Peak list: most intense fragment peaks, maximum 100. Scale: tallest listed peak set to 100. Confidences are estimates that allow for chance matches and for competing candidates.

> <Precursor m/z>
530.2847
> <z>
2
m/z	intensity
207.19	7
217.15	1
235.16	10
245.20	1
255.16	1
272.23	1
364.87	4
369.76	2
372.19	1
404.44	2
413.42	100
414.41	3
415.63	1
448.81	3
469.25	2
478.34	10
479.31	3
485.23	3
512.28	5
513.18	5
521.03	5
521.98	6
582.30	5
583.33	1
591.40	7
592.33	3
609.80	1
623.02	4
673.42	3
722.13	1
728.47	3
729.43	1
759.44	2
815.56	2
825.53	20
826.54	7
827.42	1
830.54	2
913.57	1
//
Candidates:
1. YAPHLPFSK (prob. 99%)
Mods: none
Formula: C52H74N12O12
Backbone bonds with an ion: 5 of 8
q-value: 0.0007
Source protein: SWI/SNF complex subunit SWI3 (SWI3, P32591)
Position in protein: 594-602
Observed mass: 1058.555 Da
Order not fixed by the main ion series: P6-K9
Annotation:
413.42,y7 2+
825.53,y7
235.16,b2
478.34,y4
591.40,y5
207.19,a2
582.30,b5
364.87,y6 2+
448.81,y8 2+
592.33,y5 13C
728.47,y6
479.31,y4 13C
469.25,b4
729.43,y6 13C
583.33,b5 13C

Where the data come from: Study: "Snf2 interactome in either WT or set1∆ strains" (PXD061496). The sample material stems from Saccharomyces cerevisiae. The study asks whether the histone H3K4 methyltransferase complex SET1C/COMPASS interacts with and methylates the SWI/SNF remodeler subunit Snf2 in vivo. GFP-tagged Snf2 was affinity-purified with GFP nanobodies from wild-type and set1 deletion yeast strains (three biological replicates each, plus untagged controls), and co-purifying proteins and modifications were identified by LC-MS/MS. Conditions of this sample: material: Snf2-GFP affinity purification; extract: GFP nanobody pull-down, in-gel trypsin digest. Proteolysis: trypsin. Instrument: Orbitrap Fusion. The fragment scans are low resolution (about ±0.5 m/z).